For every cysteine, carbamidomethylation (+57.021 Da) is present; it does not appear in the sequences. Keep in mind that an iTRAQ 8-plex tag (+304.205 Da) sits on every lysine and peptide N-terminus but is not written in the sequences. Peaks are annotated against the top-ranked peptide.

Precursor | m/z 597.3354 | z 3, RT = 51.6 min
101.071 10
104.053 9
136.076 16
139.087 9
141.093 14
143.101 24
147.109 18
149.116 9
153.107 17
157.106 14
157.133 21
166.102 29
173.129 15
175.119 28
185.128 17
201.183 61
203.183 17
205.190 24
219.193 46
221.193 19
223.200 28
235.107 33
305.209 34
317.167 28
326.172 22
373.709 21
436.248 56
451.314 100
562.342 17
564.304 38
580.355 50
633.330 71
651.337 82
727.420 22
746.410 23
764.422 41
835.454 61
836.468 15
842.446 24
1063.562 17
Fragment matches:
mz,ion
101.071,Q immonium
104.053,M immonium
157.133,int. LA-CO
185.128,int. LA
305.209,intact tag
436.248,b1+
451.314,y1+
562.342,y2-H2O+
564.304,b2+
580.355,y2+
633.330,b3-H2O+
651.337,b3+
727.420,y3+
746.410,b4-H2O+
764.422,b4+
835.454,b5+
842.446,y4+
1063.562,b7+
Suggested sequence: MQSLALDFEK
Conf.: 0.99
Alternative assignments: none found
Modifications: only the fixed ones
Monoisotopic mass: 1788.9905 Da
Precursor error: -3.4 ppm
Matched intensity: 58%
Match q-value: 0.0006

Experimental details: The proteins had been digested by trypsin. The mass spectrometer used for acquisition was Q Exactive.